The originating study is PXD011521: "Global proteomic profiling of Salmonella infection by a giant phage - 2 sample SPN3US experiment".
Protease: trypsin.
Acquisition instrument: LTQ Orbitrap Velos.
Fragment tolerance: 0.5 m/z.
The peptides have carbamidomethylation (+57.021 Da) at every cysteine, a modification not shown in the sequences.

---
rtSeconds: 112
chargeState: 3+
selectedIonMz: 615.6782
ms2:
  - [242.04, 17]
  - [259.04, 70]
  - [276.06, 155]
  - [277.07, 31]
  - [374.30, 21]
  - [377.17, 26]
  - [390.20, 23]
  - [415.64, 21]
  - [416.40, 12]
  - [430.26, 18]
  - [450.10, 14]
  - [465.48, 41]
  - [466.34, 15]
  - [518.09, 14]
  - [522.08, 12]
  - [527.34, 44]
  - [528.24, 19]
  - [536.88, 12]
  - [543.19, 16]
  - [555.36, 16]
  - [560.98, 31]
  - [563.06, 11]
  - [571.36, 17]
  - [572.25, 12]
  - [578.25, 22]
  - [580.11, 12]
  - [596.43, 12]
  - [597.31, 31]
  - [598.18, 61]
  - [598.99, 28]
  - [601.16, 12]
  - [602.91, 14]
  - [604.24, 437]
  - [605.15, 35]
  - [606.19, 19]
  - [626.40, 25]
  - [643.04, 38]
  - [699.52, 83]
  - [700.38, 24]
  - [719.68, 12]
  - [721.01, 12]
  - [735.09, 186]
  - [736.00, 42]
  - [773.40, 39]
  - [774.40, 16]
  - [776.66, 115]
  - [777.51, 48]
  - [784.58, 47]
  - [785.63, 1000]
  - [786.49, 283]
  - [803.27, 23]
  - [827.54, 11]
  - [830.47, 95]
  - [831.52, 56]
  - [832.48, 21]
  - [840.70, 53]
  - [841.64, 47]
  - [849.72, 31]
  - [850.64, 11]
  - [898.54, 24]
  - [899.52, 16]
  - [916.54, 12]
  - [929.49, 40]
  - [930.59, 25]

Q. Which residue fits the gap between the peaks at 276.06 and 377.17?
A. Measured gap 101.11 versus residue mass 101.05: a match to threonine (T).

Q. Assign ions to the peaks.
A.
- 259.04: b2-17
- 276.06: b2
- 377.17: b3
- 390.20: y4
- 415.64: y8^2
- 465.48: y9^2
- 527.34: y5
- 528.24: y5 isotope
- 578.25: y11^2
- 626.40: y6
- 643.04: y12^2
- 699.52: y13^2
- 735.09: y14^2
- 773.40: y7
- 774.40: y7 isotope
- 776.66: y15-18^2
- 785.63: y15^2
- 830.47: y8
- 831.52: y8 isotope
- 929.49: y9
- 930.59: y9 isotope

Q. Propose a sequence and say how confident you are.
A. FQTAIELIVGFVHGSVK
Match confidence: very strong

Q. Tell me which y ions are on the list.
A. y4, y5, y6, y7, y8, y9, y11, y12, y13, y14 and y15.

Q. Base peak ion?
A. The peak at m/z 785.63 is y15^2: the last 15 residues (TAIELIVGFVHGSVK), charge 2+.

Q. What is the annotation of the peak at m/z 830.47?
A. Peak at m/z 830.47, assigned y8: the last 8 residues (GFVHGSVK), charge 1+.

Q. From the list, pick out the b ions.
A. b2 and b3.